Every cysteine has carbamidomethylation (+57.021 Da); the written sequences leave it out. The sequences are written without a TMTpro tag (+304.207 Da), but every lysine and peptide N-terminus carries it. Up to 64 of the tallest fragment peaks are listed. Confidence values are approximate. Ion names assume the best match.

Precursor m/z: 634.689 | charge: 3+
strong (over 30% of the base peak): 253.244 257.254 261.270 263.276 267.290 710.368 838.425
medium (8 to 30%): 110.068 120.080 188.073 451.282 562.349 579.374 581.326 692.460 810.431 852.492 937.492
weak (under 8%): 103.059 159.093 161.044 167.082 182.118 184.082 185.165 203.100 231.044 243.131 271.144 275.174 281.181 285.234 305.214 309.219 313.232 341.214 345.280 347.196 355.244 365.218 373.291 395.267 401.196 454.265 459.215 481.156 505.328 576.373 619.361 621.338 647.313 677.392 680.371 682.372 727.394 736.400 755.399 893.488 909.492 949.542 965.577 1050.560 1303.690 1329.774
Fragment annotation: y2 (579.374); y3 (692.460); y4 (852.492); y5 (965.577); b2 (581.326); b3 (710.368); b4 (838.425); b5 (937.492); y2-17 (562.349); a3 (682.372); a4 (810.431); a5 (909.492); imm(F) (120.080); intact tag (305.214)
Best match: FEEQVLCLQK
Confidence: very strong, 99%
Lower-ranked matches: -
Chemical formula: C73[13C]14H142N16[15N]4O24S; Monoisotopic mass: 1901.0578 Da; Bonds covered: 7 of 9; Protein's organism: Cricetulus griseus

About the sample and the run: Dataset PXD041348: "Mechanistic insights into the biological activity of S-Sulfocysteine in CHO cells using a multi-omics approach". The sample comes from Cricetulus griseus. Recorded for this sample: run type: fraction series; strain: CHO-K1 GS; material: cells; extract: tryptic peptides, high pH reversed-phase fraction; fraction: fraction 3. The protease here was trypsin. Spectra from timsTOF Pro.